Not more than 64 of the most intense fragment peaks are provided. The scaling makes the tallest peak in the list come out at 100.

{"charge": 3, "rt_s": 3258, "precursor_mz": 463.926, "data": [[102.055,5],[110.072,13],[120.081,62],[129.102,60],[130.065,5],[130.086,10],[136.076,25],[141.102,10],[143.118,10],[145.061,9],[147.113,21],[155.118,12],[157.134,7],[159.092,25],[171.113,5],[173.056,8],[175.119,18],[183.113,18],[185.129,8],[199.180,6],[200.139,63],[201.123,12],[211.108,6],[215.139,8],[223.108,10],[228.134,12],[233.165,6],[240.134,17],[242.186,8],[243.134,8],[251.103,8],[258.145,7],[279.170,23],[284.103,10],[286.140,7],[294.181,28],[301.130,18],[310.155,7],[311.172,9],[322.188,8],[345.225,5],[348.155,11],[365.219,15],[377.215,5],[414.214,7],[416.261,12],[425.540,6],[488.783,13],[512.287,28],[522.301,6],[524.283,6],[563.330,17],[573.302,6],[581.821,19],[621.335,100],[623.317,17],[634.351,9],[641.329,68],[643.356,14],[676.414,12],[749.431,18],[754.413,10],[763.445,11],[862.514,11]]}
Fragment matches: 120.081 is Imm-F; 159.092 is Imm-W; 175.119 is y1+; 200.139 is a2+; 211.108 is b2-NH3+; 228.134 is b2+; 242.186 is int. LK; 301.130 is int. WN; 311.172 is y5++; 377.215 is y3+; 414.214 is b3+; 488.783 is y8++; 524.283 is y4+; 581.821 is y9++; 621.335 is y5+; 749.431 is y6+; 862.514 is y7+
ID: NLWNLKPFTTR
Confidence: almost certain
Monoisotopic mass: 1388.7565 Da | Source protein: Signal transducer and activator of transcription 5A (Stat5a, P42230) | Location: 639-649 | Organism: Mus musculus | Neutral mass: 1388.756 Da | Order not shown by the fragments: N1-L2

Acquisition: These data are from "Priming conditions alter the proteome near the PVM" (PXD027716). The sample originates from Mus musculus. Sample details: strain: T. gondii ME49 expressing GFP and luciferase; material: bone marrow-derived dendritic cells; treatment: Toxoplasma gondii infection; time: 2 h post-infection. Enzyme used for proteolysis: trypsin. Spectra from Q Exactive HF, fragmentation method HCD.